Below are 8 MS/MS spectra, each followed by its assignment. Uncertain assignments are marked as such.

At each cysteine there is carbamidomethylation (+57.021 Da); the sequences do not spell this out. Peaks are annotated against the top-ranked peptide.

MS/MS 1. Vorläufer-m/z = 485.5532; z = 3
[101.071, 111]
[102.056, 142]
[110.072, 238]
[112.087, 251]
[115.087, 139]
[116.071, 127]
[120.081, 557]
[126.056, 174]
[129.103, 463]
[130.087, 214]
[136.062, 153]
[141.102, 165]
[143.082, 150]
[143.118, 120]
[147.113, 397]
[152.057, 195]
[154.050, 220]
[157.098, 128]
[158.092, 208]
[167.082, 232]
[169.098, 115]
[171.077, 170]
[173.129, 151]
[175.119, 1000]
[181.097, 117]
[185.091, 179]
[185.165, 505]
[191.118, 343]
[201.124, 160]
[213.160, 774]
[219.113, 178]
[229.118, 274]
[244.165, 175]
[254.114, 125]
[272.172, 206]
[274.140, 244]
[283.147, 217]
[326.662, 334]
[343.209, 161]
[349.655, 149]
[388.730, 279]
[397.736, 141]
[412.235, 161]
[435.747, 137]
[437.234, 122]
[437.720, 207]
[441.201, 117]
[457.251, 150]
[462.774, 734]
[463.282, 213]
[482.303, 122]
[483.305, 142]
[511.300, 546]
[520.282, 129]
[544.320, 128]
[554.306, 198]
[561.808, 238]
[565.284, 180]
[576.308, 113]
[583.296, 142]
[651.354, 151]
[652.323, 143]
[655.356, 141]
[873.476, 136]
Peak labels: 175.12: y1 +R, 343.21: y3 +PA, 655.36: y6 +PNT, 462.77: y8(2+) +LR, 520.28: y9(2+) +D, 158.09: y1-NH3, 561.81: y10-H3PO4(2+), 171.08: b2-CH4SO, 112.09: R-NH3 immonium
Candidate peptides:
#1 SM[Oxidation]T[Phospho]DLRPNTPAR | 0.60
#2 S[Phospho]M[Oxidation]TDLRPNTPAR | 0.35
The site of the modification is ambiguous.

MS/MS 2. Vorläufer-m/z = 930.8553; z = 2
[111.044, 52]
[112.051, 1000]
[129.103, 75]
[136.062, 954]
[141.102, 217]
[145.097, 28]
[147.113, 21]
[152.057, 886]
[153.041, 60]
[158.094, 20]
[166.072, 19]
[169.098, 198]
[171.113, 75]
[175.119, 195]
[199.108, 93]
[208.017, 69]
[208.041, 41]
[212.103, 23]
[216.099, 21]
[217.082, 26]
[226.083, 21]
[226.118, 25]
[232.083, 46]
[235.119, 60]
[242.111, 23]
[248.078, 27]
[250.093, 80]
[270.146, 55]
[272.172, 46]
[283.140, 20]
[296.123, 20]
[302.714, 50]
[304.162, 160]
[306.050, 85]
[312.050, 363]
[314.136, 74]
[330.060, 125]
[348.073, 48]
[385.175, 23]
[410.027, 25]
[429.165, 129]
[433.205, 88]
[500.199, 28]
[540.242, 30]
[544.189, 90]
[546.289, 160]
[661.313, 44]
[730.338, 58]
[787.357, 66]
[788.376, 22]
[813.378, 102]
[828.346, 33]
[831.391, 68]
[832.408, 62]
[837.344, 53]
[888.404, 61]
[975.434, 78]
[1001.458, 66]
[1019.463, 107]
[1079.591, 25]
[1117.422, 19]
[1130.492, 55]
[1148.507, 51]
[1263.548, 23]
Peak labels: 175.12: y1 +R, 304.16: y2 +E, 433.21: y3 +E, 546.29: y4 +I, 661.31: y5 +D, 169.10: b2 +AP, 270.15: b3 +T, 385.18: b4 +D, 500.20: b5 +D, 158.09: y1-NH3, 730.34: y6-H3PO4, 831.39: y7-H3PO4, 1019.46: y9-H3PO4, 1148.51: y10-H3PO4, 1263.55: y11-H3PO4, 141.10: a2, 296.12: int(PTD-H2O), 314.14: int(PTD), 429.17: int(PTDD), 544.19: int(PTDDD)
Candidate peptides:
#1 APTDDDESTTS[Phospho]DIEER | 0.85
#2 APTDDDESTT[Phospho]SDIEER | 0.10
The site of the modification is ambiguous.

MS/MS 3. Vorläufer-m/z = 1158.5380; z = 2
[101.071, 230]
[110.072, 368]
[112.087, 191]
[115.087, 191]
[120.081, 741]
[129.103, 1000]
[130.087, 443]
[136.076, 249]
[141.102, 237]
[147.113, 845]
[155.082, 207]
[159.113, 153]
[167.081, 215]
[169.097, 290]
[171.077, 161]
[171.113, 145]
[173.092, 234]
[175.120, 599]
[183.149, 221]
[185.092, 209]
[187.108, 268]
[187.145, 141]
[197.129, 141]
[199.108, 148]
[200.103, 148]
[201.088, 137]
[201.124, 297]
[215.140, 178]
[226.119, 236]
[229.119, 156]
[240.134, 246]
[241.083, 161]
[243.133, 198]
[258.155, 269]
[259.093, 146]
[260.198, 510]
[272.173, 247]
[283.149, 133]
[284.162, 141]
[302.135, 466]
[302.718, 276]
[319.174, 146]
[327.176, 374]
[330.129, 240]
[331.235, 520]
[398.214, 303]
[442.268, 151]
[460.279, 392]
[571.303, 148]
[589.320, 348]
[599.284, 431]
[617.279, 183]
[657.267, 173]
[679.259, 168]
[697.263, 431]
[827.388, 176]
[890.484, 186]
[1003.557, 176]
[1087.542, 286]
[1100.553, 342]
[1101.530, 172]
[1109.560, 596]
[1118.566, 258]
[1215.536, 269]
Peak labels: 147.11: y1 +K, 260.20: y2 +L, 331.24: y3 +A, 460.28: y4 +E, 589.32: y5 +E, 890.48: y8 +STI, 1003.56: y9 +L, 258.16: b2 +RT, 697.26: b6, 657.27: b12(2+), 129.10: y1-H2O, 130.09: y1-NH3, 442.27: y4-H2O, 571.30: y5-H2O, 327.18: b3-H3PO4, 398.21: b4-H3PO4, 599.28: b6-H3PO4, 679.26: b6-H2O, 827.39: b8-H3PO4, 1215.54: b12-H3PO4, 1109.56: p-H3PO4(2+), 302.14: int(SVD), 330.13: int(EEA), 112.09: R-NH3 immonium
Candidate peptides:
#1 RTS[Phospho]ASNPMSSVDLSTIEEALK | 0.80
#2 RT[Phospho]SASNPMSSVDLSTIEEALK | 0.10
The site of the modification is ambiguous.

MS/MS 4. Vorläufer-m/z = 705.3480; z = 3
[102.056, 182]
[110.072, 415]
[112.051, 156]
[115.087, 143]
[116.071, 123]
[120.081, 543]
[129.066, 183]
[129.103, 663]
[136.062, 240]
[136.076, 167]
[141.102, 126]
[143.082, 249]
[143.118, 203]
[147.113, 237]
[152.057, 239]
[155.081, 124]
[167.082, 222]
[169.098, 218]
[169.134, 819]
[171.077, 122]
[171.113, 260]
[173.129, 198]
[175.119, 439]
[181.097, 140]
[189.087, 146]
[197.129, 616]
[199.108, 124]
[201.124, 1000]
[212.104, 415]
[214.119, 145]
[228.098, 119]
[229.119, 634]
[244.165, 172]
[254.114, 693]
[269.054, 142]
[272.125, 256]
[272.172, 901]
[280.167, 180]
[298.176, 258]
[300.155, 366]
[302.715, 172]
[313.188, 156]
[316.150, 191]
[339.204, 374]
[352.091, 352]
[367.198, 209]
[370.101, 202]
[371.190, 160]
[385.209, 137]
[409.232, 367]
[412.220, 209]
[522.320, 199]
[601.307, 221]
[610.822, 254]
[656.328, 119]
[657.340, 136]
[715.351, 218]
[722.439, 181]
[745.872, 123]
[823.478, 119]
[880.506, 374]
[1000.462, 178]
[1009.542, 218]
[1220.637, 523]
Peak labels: 175.12: y1 +R, 272.17: y2 +P, 409.23: y3 +H, 522.32: y4 +L, 823.48: y7 +TSL, 880.51: y8 +G, 1009.54: y9 +E, 1220.64: y11 +PN, 610.82: y11(2+), 189.09: b2 +ST, 370.10: b3 +T[Phospho], 171.08: b2-H2O, 272.13: b3-H3PO4, 352.09: b3-H2O, 385.21: b4-H3PO4, 280.17: int(PVT-H2O), 298.18: int(PVT), 412.22: int(PVTN), 102.06: E immonium, 110.07: H immonium
Candidate peptides:
#1 STT[Phospho]LPVTNPNEGTSLLHPR | 0.55
#2 ST[Phospho]TLPVTNPNEGTSLLHPR | 0.20
#3 S[Phospho]TTLPVTNPNEGTSLLHPR | 0.20
The site of the modification is ambiguous.

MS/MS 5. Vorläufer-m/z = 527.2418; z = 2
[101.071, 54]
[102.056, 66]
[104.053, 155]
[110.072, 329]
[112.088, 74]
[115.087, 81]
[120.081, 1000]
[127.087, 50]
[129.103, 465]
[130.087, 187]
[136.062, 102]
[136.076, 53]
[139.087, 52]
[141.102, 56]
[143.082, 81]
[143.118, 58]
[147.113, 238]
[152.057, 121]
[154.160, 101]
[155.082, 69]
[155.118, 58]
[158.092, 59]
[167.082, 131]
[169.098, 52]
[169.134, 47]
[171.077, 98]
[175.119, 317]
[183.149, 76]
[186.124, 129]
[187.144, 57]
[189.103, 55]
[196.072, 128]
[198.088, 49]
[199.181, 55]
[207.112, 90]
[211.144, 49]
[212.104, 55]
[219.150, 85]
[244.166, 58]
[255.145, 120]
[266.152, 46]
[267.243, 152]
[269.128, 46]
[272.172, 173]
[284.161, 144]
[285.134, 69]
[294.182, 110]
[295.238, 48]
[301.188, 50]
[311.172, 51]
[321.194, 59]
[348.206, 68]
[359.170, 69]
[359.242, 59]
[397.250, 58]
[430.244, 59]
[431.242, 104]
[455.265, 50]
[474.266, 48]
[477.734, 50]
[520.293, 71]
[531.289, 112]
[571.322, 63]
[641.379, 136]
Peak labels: 147.11: y1 +K, 294.18: y2 +F, 431.24: y3 +H, 641.38: y5 +PL, 321.19: y5(2+), 129.10: y1-H2O, 130.09: y1-NH3, 348.21: int(PLH), 110.07: H immonium, 120.08: F immonium
Candidate peptides:
#1 GSST[Phospho]PLHFK | 0.70
#2 GS[Phospho]STPLHFK | 0.15
#3 GSS[Phospho]TPLHFK | 0.10
The site of the modification is ambiguous.

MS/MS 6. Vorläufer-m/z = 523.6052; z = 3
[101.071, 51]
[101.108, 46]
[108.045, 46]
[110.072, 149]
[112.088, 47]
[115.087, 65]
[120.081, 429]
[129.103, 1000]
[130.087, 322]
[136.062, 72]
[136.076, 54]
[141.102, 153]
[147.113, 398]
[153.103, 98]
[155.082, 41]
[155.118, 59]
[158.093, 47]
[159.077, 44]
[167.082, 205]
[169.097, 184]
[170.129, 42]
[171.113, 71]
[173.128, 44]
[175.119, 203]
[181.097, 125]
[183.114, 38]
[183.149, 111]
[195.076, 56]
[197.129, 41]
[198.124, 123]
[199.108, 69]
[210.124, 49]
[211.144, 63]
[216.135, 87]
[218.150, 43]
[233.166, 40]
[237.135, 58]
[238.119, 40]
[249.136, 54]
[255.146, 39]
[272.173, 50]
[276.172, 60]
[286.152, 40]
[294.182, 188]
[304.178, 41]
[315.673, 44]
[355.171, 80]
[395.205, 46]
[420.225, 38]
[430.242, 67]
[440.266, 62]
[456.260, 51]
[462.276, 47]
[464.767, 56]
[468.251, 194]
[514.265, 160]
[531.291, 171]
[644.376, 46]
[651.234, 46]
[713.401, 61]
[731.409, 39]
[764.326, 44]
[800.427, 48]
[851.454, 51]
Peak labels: 175.12: y1 +R, 276.17: y2 +T, 430.24: y4 +GP, 531.29: y5 +T, 644.38: y6 +I, 158.09: y1-NH3, 514.27: y5-NH3, 183.11: b2-NH3, 101.11: a1, 112.09: R-NH3 immonium
Candidate peptides:
#1 KATATS[Phospho]IATITGPTR | 0.35
#2 KATATSIAT[Phospho]ITGPTR | 0.30
#3 KATAT[Phospho]SIATITGPTR | 0.15
#4 KAT[Phospho]ATSIATITGPTR | 0.10
The site of the modification is ambiguous.

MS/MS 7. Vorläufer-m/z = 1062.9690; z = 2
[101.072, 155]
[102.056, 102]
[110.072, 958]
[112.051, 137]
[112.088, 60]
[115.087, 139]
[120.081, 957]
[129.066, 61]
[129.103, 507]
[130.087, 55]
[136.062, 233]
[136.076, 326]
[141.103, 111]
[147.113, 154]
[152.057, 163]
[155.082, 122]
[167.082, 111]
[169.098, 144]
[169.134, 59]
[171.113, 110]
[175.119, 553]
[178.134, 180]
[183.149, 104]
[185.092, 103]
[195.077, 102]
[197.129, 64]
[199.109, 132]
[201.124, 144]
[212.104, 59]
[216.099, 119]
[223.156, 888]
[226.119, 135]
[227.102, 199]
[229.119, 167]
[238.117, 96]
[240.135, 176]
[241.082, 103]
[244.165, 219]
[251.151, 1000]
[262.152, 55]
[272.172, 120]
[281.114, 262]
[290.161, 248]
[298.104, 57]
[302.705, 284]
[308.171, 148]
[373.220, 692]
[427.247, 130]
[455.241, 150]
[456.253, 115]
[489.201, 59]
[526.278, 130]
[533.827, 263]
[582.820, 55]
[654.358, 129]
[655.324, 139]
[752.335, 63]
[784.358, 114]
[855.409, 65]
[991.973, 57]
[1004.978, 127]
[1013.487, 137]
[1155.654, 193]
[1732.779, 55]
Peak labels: 175.12: y1 +R, 373.22: y3 +PT, 752.34: y6 +PTT[Phospho], 251.15: b2 +HL, 308.17: b3 +G, 455.24: b4 +F, 526.28: b5 +A, 655.32: b6 +E, 784.36: b7 +E, 855.41: b8 +A, 456.25: y4-H3PO4, 654.36: y6-H3PO4, 290.16: b3-H2O, 223.16: a2, 427.25: a4, 101.07: int(GA-CO), 129.07: int(GA), 171.11: int(LG), 199.11: int(TP), 102.06: E immonium, 110.07: H immonium, 112.09: R-NH3 immonium, 120.08: F immonium
Candidate peptides:
#1 HLGFAEEASMGAATPTT[Phospho]PTR | 0.85
#2 something unlisted | 0.15

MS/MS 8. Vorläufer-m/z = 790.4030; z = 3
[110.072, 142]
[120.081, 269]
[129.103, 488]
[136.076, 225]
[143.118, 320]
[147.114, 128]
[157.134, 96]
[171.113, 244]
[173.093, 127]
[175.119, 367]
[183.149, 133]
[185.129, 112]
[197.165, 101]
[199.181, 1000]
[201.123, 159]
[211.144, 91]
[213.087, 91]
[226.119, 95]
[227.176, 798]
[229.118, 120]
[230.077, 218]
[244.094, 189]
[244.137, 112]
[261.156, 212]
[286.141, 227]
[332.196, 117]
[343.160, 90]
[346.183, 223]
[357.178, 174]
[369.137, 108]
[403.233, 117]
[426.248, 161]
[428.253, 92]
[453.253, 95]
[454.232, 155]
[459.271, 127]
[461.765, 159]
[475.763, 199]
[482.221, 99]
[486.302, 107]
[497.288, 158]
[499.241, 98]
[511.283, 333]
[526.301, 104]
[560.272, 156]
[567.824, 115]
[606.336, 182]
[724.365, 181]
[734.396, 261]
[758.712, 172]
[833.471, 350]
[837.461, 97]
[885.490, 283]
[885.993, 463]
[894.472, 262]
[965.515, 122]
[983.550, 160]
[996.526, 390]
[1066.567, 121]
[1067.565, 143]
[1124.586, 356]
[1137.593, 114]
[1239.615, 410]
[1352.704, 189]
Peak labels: 147.11: y1 +K, 261.16: y2 +N, 332.20: y3 +A, 403.23: y4 +A, 724.37: y7 +GTY, 837.46: y8 +L, 894.47: y9 +G, 965.52: y10 +A, 1066.57: y11 +T, 1137.59: y12 +A, 560.27: b12(2+), 129.10: y1-H2O, 475.76: b11-H3PO4(2+), 511.28: b12-H3PO4(2+), 567.82: b13-H3PO4(2+), 136.08: Y immonium, 1067.57: y11 isotope
Candidate peptides:
#1 S[Phospho]RSKGPGGGLAAIATAGLGTYAANK | 0.80
#2 SRS[Phospho]KGPGGGLAAIATAGLGTYAANK | 0.15
The site of the modification is ambiguous.

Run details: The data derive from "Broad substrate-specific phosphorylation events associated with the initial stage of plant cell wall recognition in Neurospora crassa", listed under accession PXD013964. This one is from Neurospora crassa. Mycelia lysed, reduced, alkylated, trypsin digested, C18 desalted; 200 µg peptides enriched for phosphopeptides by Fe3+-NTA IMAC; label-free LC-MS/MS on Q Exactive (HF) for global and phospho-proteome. Enzymatic digestion was performed using trypsin.